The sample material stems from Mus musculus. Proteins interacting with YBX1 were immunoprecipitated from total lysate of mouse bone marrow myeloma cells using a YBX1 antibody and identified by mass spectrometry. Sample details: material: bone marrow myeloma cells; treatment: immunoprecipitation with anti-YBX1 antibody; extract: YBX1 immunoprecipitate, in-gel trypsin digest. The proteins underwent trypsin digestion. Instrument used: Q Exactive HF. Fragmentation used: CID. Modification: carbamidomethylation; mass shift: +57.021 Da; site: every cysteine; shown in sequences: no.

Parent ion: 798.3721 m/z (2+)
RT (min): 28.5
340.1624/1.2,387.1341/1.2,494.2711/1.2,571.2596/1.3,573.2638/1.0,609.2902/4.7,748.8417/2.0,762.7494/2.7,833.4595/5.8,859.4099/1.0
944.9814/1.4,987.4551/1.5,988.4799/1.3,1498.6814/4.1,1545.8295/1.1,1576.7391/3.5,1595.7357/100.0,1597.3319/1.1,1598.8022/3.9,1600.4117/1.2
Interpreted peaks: y9 = 987.4551, y14 = 1498.6814, b6 = 609.2902, prec = 1595.7357
Sequence: PPLGEDGSSAFFSER (0.60)
Measured neutral mass: 1594.730 Da